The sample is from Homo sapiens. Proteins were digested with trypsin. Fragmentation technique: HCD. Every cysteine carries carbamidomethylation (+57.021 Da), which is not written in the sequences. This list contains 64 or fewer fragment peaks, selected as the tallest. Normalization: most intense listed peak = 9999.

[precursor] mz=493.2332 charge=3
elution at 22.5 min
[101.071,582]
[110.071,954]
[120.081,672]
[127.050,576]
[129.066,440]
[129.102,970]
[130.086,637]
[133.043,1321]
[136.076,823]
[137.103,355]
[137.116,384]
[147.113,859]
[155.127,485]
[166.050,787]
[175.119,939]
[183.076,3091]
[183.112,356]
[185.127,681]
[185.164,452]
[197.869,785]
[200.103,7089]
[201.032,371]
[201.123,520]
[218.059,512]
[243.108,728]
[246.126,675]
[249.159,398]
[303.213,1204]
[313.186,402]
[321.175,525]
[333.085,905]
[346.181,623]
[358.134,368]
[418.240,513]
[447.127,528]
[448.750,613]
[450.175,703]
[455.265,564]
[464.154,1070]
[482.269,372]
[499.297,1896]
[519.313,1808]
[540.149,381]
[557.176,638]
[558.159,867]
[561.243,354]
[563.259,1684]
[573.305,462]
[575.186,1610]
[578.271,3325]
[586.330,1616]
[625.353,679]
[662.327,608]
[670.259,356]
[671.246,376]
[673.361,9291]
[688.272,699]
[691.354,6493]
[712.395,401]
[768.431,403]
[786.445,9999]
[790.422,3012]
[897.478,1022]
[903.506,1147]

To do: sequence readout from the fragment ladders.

For the precursor at m/z 493.2332 in charge state 3+, the neutral mass is 1476.678 Da.

The y ions, taken from the C-terminus, build up from water plus a proton (19.018):
y1 147.113: +128.095 = K
y2 303.213: +156.100 = R
y3 418.240: +115.027 = D
y4 578.271: +160.031 = C(+57.02)
y5 691.354: +113.083 = L/I
y6 790.422: +99.068 = V
y7 903.506: +113.084 = L/I
Interval from the last y ion to the full peptide (MH+): 574.18 = a stretch that the mass alone does not identify

b ladder as read from the N-terminus, with a proton (1.007) as the base:
b2 218.059: +217.052 = tentatively C(+57.02) + G, order unknown
b3 333.085: +115.026 = D
b(n) 447.127: +114.042 = a gap consistent with N, or G + G
b(n) 575.186: +128.059 = Q
b(n) 688.272: +113.086 = L/I

That gives [gap 217.052]D[gap 114.042]QLVLCDRK; these steps do not settle the rest. L = Leu or Ile.

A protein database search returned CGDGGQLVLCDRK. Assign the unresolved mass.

Gap 217.052 -> C[Carbamidomethyl]G (217.052)
Gap 114.042 -> GG (114.043)
Peptide mass: 1476.681 Da (calculated).

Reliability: high
Identified fragments:
Imm-Q 101.071
y1-H2O 129.102
y1-NH3 130.086
a1 133.043
y1 147.113
b2 218.059
int(GGQ) 243.108
y2 303.213
b3 333.085
y5^2 346.181
int(DGGQ) 358.134
y3 418.240
b5 447.127
b6-H2O 557.176
b6-NH3 558.159
y4-NH3 561.243
y10^2 573.305
b6 575.186
y4 578.271
b7-H2O 670.259
b7-NH3 671.246
b7 688.272
y5 691.354
y6 790.422
y7 903.506